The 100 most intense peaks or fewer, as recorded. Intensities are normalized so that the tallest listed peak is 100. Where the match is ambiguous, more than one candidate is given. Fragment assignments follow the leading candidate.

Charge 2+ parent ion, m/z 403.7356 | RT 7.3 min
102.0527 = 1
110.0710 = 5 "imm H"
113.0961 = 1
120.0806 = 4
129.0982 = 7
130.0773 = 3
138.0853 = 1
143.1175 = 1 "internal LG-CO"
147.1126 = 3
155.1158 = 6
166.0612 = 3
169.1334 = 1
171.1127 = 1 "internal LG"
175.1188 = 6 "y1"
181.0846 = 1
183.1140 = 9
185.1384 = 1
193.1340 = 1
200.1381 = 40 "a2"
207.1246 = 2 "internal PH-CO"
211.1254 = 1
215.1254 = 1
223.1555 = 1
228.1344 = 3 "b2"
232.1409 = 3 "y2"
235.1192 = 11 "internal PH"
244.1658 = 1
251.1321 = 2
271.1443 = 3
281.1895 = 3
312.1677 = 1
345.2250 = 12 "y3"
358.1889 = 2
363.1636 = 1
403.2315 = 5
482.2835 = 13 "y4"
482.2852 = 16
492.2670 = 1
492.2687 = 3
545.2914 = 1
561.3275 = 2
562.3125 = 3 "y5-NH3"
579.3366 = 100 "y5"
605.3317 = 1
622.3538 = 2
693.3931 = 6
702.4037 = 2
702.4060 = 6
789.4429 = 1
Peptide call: NLPHLGR
Estimated confidence: high
Calculated monoisotopic mass: 805.4559 Da
Precursor error: +1.0 ppm
Share of listed intensity explained: 67%
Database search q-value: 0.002
Measured neutral mass: 805.457 Da
Cleavage: one end was not made by the enzyme
Order taken from the database: N1-L2

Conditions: The protease used was trypsin.